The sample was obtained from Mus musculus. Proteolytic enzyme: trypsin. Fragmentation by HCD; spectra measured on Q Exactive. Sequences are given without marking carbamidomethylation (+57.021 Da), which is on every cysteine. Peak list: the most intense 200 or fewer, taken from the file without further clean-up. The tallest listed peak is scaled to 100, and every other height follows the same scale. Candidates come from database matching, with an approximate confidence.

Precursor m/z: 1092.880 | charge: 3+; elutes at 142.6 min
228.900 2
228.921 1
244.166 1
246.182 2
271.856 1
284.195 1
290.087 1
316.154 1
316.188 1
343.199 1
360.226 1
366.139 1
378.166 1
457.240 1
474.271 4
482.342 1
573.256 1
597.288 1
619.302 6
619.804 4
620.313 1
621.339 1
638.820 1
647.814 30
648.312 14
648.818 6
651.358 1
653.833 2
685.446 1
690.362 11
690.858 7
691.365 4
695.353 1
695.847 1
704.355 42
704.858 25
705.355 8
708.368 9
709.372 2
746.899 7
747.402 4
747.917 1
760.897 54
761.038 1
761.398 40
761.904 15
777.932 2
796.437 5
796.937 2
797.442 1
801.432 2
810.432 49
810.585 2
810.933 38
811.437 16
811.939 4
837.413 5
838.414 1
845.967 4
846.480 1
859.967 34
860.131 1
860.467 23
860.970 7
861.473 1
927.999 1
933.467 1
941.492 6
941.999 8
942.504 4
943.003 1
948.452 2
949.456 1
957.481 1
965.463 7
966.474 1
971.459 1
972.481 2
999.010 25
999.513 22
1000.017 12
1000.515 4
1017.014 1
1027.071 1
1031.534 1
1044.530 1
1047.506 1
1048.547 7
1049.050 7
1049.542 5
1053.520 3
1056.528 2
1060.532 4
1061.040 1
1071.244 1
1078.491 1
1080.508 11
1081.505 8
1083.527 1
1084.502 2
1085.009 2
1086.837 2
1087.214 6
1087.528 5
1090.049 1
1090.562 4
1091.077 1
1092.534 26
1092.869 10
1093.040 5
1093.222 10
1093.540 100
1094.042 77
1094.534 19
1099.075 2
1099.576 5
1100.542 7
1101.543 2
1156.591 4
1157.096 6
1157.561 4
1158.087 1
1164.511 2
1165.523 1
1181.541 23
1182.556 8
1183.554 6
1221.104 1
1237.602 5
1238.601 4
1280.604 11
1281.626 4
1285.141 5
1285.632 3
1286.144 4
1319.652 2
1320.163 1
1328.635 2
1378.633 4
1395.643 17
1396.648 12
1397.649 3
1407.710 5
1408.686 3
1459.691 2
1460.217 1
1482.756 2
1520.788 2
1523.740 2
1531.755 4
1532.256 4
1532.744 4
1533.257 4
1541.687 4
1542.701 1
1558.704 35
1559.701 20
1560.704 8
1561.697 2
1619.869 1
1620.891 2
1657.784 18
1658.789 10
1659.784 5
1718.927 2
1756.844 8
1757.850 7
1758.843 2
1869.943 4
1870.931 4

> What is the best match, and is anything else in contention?
#1 TITSSYYRGAHGIIVVYDVTDQESFNNVK 0.99

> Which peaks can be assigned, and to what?
760.897,b14++
810.432,b15++
704.355,b13++
761.398,b14++ 13C
810.933,b15++ 13C
1558.704,y13
859.967,b16++
647.814,b12++
999.010,b18++
704.858,b13++ 13C
1181.541,y10
860.467,b16++ 13C
999.513,b18++ 13C
1559.701,y13 13C
1657.784,y14
1395.643,y12
811.437,b15++ 13C2
761.904,b14++ 13C2
648.312,b12++ 13C
1000.017,b18++ 13C2
1396.648,y12 13C
1280.604,y11
1080.508,y9
690.362,y6-H2O
1658.789,y14 13C
708.368,y6
1560.704,y13 13C2
1756.844,y15
1081.505,y9 13C
941.999,b17++ 13C
705.355,b13++ 13C2
1757.850,y15 13C
1100.542,b10
860.970,b16++ 13C2
965.463,y8
1048.547,b19++
1049.050,b19++ 13C
1157.096,b21++ 13C
941.492,b17++
1087.214,parent-NH3+++
648.818,b12++ 13C2
619.302,b11++
1659.784,y14 13C2
1237.602,b11
837.413,y7
1285.141,b23++
1407.710,b13
1532.256,y27++ 13C
1869.943,y16
1238.601,b11 13C
1156.591,b21++
811.939,b15++ 13C3
1286.144,b23++ 13C2
474.271,y4
619.804,b11++ 13C
1870.931,y16 13C
1531.755,y27++
1378.633,y12-NH3
691.365,y6-H2O 13C
942.504,b17++ 13C2
1000.515,b18++ 13C3
1541.687,y13-NH3
1090.562,b20-NH3++
1285.632,b23++ 13C
1397.649,y12 13C2
709.372,y6 13C
1101.543,b10 13C
1099.075,b20++
1758.843,y15 13C2
1520.788,b14
972.481,b8
948.452,y8-NH3
1319.652,b24-H2O++
1561.697,y13 13C3
246.182,y2
1718.927,b16
1164.511,y10-NH3
801.432,b15-H2O++
1328.635,b24++
360.226,y3
943.003,b17++ 13C3
284.195,internal GII
1165.523,y10-NH3 13C
1542.701,y13-NH3 13C
1619.869,b15
1320.163,b24-H2O++ 13C
1083.527,b10-NH3
316.188,b3
861.473,b16++ 13C3
621.339,y5
838.414,y7 13C
949.456,y8-NH3 13C
457.240,y4-NH3
966.474,y8 13C
695.847,b13-NH3++
695.353,b13-H2O++
378.166,internal VYD
343.199,y3-NH3